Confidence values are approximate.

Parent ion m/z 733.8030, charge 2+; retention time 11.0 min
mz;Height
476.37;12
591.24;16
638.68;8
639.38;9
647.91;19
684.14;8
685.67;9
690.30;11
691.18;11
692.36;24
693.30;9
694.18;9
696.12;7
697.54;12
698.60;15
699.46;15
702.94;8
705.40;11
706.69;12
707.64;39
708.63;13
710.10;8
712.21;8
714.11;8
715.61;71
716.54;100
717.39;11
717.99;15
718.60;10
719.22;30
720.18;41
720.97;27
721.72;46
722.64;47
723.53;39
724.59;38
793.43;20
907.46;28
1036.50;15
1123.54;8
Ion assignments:
476.37 y(4)+
591.24 y(5)+
692.36 y(6)+
793.43 y(7)+
907.46 y(8)+
1036.50 y(9)+
1123.54 y(10)+
647.91 y(12)++
705.40 y(13)++
693.30 y(6)+ iso1
Likeliest peptide: GDNGSENTTDNSQK
P(correct): 99%
Precursor error: -0.2 ppm | Cleavages seen: 9 of 13 | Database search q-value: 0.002 | From protein: Arabinogalactan oligomer / maltooligosaccharide transport system substrate-binding protein (SAMN02745229_03142, A0A1M6BE07) | Taxon: Butyrivibrio fibrisolvens | Measured neutral mass: 1465.591 Da | Specificity: one end was not made by the enzyme | Order not shown by the fragments: N3-G4, N11-K14

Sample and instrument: Experimental condition: medium: YCFA medium. Peptides were generated by digestion with trypsin. Fragmentation | CID. The fragment scans are low resolution (about ±0.5 m/z).